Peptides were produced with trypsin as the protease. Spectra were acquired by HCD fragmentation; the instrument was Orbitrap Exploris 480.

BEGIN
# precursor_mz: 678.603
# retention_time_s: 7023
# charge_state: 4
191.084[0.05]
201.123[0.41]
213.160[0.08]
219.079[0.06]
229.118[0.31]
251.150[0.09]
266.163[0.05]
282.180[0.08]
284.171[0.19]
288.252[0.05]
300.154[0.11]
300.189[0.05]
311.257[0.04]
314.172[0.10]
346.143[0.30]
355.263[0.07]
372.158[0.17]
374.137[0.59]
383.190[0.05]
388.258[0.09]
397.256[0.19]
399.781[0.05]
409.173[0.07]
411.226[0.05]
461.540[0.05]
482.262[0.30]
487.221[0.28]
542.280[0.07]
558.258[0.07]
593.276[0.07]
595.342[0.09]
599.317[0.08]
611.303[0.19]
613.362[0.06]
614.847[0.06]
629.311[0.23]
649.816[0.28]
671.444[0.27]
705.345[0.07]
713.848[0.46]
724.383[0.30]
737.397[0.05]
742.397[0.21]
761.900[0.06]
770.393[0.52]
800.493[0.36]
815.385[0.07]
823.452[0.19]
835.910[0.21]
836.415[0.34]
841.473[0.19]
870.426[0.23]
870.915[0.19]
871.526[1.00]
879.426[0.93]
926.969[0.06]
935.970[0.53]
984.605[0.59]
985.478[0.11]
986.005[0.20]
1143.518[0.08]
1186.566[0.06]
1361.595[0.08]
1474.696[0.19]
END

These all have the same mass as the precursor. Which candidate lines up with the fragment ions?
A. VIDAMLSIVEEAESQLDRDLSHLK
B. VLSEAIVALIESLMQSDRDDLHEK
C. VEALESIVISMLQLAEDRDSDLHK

C (VEALESIVISMLQLAEDRDSDLHK).

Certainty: 99%
Matched peaks: int SM-CO 191.084, a2 201.123, int IV 213.160, int SM 219.079, b2 229.118, int LH 251.150, int SIV-H2O 282.180, y2 284.171, b3 300.154, int SIV 300.189, int EAL 314.172, y3 397.256, b5 542.280, y10 2+ 593.276, y5 599.317, b6-H2O 611.303, b6 629.311, y11 2+ 649.816, y12 2+ 713.848, b7-H2O 724.383, b7 742.397, y13 2+ 770.393, b8-H2O 823.452, y14 2+ 835.910, y14 2+ 13C 836.415, b8 841.473, y15-NH3 2+ 870.915, y15 2+ 879.426, y16-H2O 2+ 926.969, y16 2+ 935.970, y8 985.478